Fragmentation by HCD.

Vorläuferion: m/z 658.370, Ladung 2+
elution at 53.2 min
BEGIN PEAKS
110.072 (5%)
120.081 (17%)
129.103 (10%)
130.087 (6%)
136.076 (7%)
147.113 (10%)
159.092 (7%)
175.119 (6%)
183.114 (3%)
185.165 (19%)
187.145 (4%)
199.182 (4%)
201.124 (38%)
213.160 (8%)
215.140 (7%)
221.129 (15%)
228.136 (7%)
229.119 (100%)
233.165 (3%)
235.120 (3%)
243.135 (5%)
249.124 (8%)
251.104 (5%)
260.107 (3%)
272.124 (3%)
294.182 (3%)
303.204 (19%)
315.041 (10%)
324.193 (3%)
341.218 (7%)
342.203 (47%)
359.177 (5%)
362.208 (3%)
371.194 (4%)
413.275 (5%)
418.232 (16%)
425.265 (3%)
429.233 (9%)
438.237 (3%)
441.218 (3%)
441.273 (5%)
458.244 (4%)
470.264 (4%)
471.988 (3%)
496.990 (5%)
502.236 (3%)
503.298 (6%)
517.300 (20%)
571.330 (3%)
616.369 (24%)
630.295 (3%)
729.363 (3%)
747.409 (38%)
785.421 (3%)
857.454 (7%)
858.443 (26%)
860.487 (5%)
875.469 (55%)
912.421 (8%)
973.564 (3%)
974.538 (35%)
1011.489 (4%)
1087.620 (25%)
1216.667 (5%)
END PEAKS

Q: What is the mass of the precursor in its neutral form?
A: Using (m/z − 1.00728) × 2, the mass is 1314.725 Da.

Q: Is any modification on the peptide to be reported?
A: No, there is none to report.

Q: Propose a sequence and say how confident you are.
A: VELVQMVVDGVK (99%)

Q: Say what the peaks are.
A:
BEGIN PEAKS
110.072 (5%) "?"
120.081 (17%) "?"
129.103 (10%) "y1-H2O"
130.087 (6%) "y1-NH3"
136.076 (7%) "?"
147.113 (10%) "y1"
159.092 (7%) "?"
175.119 (6%) "?"
183.114 (3%) "?"
185.165 (19%) "LV-CO internal"
187.145 (4%) "?"
199.182 (4%) "?"
201.124 (38%) "a2"
213.160 (8%) "LV internal"
215.140 (7%) "EL-CO internal"
221.129 (15%) "?"
228.136 (7%) "VQ internal"
229.119 (100%) "b2"
233.165 (3%) "?"
235.120 (3%) "?"
243.135 (5%) "EL internal"
249.124 (8%) "?"
251.104 (5%) "?"
260.107 (3%) "QM internal"
272.124 (3%) "VDG internal"
294.182 (3%) "?"
303.204 (19%) "y3"
315.041 (10%) "?"
324.193 (3%) "b3-H2O"
341.218 (7%) "LVQ internal"
342.203 (47%) "b3"
359.177 (5%) "VQM internal"
362.208 (3%) "?"
371.194 (4%) "VVDG internal"
413.275 (5%) "a4"
418.232 (16%) "y4"
425.265 (3%) "?"
429.233 (9%) "y8-H2O^2+"
438.237 (3%) "y8^2+"
441.218 (3%) "?"
441.273 (5%) "b4"
458.244 (4%) "VQMV internal"
470.264 (4%) "ELVQ internal"
471.988 (3%) "?"
496.990 (5%) "?"
502.236 (3%) "?"
503.298 (6%) "?"
517.300 (20%) "y5"
571.330 (3%) "?"
616.369 (24%) "y6"
630.295 (3%) "?"
729.363 (3%) "?"
747.409 (38%) "y7"
785.421 (3%) "?"
857.454 (7%) "y8-H2O"
858.443 (26%) "y8-NH3"
860.487 (5%) "?"
875.469 (55%) "y8"
912.421 (8%) "?"
973.564 (3%) "?"
974.538 (35%) "y9"
1011.489 (4%) "?"
1087.620 (25%) "y10"
1216.667 (5%) "y11"
END PEAKS

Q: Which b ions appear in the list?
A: b2, b3 and b4.

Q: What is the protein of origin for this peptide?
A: Creatine kinase B-type (CKB, P12277), residues 347 to 358.

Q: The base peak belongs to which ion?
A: Identity of m/z 229.119: b2 - the first 2 residues (VE), charge 1+.

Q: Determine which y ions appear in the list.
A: y1, y3, y4, y5, y6, y7, y8, y9, y10 and y11.